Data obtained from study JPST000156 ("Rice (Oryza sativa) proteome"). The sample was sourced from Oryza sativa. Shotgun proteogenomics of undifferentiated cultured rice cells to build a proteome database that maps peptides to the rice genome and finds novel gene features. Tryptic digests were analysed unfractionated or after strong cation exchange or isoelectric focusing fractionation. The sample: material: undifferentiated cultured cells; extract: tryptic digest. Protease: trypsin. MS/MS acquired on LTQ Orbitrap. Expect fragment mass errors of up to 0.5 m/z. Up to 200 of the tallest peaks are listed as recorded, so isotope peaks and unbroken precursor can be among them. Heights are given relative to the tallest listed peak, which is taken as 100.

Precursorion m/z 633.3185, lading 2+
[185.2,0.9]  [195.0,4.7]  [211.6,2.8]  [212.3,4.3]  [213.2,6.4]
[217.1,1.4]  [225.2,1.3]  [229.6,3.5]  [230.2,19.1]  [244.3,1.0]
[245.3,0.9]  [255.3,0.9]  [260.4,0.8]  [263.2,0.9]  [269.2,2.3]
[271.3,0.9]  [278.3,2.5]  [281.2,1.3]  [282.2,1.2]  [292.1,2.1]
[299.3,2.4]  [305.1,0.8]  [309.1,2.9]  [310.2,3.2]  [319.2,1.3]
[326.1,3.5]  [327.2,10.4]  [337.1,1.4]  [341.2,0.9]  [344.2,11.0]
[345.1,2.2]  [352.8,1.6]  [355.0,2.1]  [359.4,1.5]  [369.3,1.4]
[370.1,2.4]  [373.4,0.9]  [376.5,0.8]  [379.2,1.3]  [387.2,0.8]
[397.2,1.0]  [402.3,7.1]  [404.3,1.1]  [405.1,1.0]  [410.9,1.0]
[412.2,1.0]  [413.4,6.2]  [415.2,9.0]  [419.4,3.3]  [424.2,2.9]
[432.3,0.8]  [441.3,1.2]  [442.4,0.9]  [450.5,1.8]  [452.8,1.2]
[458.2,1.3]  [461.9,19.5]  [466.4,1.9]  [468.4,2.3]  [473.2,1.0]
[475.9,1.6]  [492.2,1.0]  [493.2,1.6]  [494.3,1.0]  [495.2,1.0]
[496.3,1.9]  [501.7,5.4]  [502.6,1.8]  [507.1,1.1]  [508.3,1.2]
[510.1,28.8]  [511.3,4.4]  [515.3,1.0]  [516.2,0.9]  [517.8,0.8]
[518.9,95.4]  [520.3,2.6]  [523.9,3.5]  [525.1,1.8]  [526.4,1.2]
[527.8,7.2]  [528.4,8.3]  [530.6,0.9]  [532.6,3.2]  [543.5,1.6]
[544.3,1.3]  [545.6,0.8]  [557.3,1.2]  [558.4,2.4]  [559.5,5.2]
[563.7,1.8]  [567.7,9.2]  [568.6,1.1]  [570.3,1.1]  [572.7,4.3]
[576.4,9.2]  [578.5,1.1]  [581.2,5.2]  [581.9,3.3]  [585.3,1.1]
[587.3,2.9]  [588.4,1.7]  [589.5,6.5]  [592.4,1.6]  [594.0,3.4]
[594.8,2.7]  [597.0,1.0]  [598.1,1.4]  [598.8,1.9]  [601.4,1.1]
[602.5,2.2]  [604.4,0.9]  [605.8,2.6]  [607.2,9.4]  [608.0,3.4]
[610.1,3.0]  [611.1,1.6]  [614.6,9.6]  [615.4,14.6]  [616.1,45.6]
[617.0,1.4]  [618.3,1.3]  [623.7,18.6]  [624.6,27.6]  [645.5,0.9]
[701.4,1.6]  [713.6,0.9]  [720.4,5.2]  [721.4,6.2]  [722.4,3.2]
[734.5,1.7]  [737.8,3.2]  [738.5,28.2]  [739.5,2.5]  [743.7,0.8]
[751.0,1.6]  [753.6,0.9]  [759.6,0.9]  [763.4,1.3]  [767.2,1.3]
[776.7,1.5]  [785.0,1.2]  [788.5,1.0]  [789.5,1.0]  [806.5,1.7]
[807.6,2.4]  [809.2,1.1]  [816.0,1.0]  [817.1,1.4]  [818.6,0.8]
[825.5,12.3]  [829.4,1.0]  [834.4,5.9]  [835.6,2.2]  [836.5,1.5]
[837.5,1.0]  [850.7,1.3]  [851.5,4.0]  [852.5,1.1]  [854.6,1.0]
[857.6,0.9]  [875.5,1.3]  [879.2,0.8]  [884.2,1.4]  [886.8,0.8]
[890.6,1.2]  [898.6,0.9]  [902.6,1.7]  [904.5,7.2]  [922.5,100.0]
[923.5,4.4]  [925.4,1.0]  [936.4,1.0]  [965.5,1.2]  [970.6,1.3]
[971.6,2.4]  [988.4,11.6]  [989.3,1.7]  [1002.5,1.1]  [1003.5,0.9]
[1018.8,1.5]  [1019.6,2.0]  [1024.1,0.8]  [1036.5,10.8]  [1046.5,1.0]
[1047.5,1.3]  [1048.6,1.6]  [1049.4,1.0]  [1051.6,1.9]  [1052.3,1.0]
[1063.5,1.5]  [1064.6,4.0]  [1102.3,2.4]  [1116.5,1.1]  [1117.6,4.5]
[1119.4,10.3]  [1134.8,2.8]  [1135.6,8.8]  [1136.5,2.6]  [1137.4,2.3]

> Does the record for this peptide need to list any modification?
The answer is no.

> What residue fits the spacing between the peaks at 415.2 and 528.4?
The residue mass of leucine or isoleucine (L/I) is 113.1, which matches the gap of 113.2.

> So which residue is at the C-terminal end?
Lysine (K).

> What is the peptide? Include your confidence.
NDNPSPILHMK
Match confidence: firm

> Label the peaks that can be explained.
| m/z | ion |
|---|---|
| 922.5 | y8 |
| 518.9 | y9++ |
| 738.5 | y6 |
| 624.6 | prec-H2O++ |
| 461.9 | y8++ |
| 230.2 | b2 |
| 825.5 | y7 |
| 988.4 | b9 |
| 344.2 | b3 |
| 1036.5 | y9 |
| 327.2 | b3-NH3 |
| 1119.4 | b10 |
| 607.2 | b6-H2O |
| 576.4 | y10++ |
| 415.2 | y3 |
| 528.4 | y4 |
| 904.5 | y8-H2O |
| 213.2 | b2-NH3 |
| 834.4 | b8-NH3 |
| 720.4 | b7-H2O |
| 923.5 | y8 isotope |
| 851.5 | b8 |
| 326.1 | b3-H2O |
| 424.2 | b4-NH3 |
| 739.5 | y6 isotope |
| 278.3 | y2 |
| 971.6 | b9-NH3 |
| 807.6 | y7-H2O |
| 835.6 | b8-NH3 isotope |
| 989.3 | b9 isotope |
| 852.5 | b8 isotope |

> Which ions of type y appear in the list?
y2, y3, y4, y6, y7, y8, y9 and y10.

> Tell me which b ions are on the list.
b2, b3, b8, b9 and b10.

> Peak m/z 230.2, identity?
For m/z 230.2, the assignment is b2: the first 2 residues (ND), charge 1+.